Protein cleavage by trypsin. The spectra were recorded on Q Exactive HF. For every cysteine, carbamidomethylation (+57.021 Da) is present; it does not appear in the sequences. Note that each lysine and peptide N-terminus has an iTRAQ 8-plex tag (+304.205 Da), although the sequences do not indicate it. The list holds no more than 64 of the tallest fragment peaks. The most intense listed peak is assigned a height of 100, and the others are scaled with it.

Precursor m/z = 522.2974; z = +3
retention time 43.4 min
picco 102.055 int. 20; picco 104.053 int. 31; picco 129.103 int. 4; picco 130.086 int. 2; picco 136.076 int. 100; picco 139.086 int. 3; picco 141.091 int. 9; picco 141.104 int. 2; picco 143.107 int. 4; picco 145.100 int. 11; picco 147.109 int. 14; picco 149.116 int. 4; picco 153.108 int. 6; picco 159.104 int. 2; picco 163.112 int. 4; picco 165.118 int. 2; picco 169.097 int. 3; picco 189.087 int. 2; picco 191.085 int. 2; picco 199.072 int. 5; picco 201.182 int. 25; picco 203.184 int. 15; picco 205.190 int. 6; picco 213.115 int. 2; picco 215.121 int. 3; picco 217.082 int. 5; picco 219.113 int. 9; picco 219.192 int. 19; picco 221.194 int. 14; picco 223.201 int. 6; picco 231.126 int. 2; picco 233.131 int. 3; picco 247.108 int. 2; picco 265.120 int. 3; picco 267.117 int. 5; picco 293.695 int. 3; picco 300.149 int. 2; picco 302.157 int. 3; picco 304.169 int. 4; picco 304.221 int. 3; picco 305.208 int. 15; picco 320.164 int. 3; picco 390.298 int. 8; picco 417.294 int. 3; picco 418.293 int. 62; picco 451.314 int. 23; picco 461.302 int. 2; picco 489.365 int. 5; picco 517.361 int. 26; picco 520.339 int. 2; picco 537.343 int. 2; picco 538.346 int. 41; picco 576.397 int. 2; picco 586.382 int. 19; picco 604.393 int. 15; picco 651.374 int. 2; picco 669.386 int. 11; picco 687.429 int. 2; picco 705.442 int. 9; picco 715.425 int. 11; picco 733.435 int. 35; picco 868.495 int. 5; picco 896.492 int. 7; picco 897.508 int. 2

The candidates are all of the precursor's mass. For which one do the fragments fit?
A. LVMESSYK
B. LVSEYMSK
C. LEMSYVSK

Select B (LVSEYMSK). A count of matched b and y ions gives 3 for A, 8 for B and 3 for C.

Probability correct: 99%
Assigned peaks: 102.055 -> immonium E, 104.053 -> immonium M, 136.076 -> immonium Y, 189.087 -> int. SE-CO, 199.072 -> int. SE-H2O, 217.082 -> int. SE, 305.208 -> intact tag, 390.298 -> a(1), 418.293 -> b(1), 451.314 -> y(1), 489.365 -> a(2), 517.361 -> b(2), 520.339 -> y(2)-H2O, 538.346 -> y(2), 576.397 -> a(3), 586.382 -> b(3)-H2O, 604.393 -> b(3), 651.374 -> y(3)-H2O, 669.386 -> y(3), 705.442 -> a(4), 715.425 -> b(4)-H2O, 733.435 -> b(4), 896.492 -> b(5)